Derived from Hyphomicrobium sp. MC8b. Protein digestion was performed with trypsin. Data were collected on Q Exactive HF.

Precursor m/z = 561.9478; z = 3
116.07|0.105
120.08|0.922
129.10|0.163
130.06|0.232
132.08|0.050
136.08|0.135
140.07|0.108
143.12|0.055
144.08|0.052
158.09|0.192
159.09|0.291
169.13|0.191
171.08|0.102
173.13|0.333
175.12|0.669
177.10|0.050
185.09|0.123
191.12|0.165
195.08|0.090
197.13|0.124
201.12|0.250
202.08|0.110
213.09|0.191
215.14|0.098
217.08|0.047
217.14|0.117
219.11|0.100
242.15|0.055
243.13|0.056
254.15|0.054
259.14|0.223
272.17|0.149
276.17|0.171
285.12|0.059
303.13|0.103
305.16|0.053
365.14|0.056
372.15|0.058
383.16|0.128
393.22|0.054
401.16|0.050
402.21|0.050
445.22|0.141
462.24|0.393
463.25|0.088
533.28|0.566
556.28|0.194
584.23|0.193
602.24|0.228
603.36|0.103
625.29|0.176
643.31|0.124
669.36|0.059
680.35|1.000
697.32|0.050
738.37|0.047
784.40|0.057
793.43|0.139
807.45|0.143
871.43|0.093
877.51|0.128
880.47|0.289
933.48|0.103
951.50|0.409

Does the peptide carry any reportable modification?
No modifications to list.

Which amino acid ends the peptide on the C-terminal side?
Arginine, written R.

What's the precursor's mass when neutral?
The m/z less the proton mass (1.00728), all multiplied by 3, is 1682.822 Da.

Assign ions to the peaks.
175.12 is y(1), 276.17 is y(2), 462.24 is y(3), 533.28 is y(4), 680.35 is y(5), 793.43 is y(6), 880.47 is y(7), 951.50 is y(8), 158.09 is y(1)-NH3, 259.14 is y(2)-NH3, 445.22 is y(3)-NH3, 933.48 is y(8)-H2O, 213.09 is b(2)-H2O, 401.16 is b(4)-H2O, 602.24 is b(6)-H2O, 173.13 is internal SI-CO, 191.12 is internal FA-CO, 201.12 is internal SI, 202.08 is internal NS, 219.11 is internal FA, 285.12 is internal STN-H2O, 303.13 is internal STN, 120.08 is Imm-F, 159.09 is Imm-W

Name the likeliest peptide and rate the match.
1. ETSTNSIASIFAWTR [almost certain]

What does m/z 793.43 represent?
The peak at m/z 793.43 is y(6): the last 6 residues (IFAWTR), charge 1+.